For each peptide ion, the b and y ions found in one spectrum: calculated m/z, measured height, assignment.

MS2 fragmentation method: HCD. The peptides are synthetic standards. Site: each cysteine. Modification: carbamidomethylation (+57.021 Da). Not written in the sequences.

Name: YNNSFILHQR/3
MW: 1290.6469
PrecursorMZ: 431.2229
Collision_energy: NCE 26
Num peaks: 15
175.119 9 y1
220.622 8 y3^2
277.164 7 y4^2
278.114 29 b2
303.178 21 y2
333.706 11 y5^2
407.240 43 y6^2
440.236 68 y3
450.756 38 y7^2
507.778 92 y8^2
553.320 78 y4
564.799 100 y9^2
666.405 46 y5
813.473 30 y6
900.505 19 y7

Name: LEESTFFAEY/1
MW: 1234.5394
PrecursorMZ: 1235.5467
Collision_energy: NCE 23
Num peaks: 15
243.134 4 b2
311.124 5 y2
372.177 8 b3
382.161 5 y3
459.209 5 b4
529.229 15 y4
560.256 16 b5
676.298 33 y5
707.325 69 b6
777.345 13 y6
854.393 74 b7
864.377 11 y7
925.430 92 b8
993.420 13 y8
1054.473 100 b9

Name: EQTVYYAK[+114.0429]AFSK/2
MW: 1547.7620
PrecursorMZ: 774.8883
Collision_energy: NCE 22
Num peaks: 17
147.113 6 y1
234.145 13 y2
258.108 21 b2
359.156 19 b3
381.213 11 y3
452.250 17 y4
458.225 16 b4
621.288 7 b5
646.338 13 y10^2
694.388 18 y5
710.367 5 y11^2
765.425 40 y6
928.489 56 y7
1091.552 100 y8
1190.620 26 y9
1291.668 35 y10
1315.632 7 b10

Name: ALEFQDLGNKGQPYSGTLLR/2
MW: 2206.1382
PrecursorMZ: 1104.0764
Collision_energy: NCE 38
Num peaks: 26
175.119 21 y1
185.128 47 b2
288.203 5 y2
314.171 34 b3
401.287 4 y3
461.239 6 b4
502.335 3 y4
559.356 10 y5
589.298 2 b5
646.388 15 y6
704.325 5 b6
752.418 1 y14^2
809.452 6 y7
809.931 1 y15^2
906.504 100 y8
947.495 1 y17^2
988.473 3 b9
1034.563 15 y9
1091.584 61 y10
1173.590 2 b11
1219.679 17 y11
1301.648 2 b12
1333.722 8 y12
1390.744 34 y13
1503.828 11 y14
1618.855 8 y15

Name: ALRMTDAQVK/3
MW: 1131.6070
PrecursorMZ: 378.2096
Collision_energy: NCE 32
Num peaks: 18
147.113 96 y1
171.118 34 b3^2
185.128 13 b2
223.142 3 y4^2
246.181 70 y2
331.179 5 y6^2
341.230 100 b3
344.676 10 b6^2
374.240 13 y3
445.277 61 y4
472.270 17 b4
474.750 43 y8^2
531.292 43 y9^2
560.304 39 y5
573.318 9 b5
661.352 18 y6
688.345 58 b6
792.392 4 y7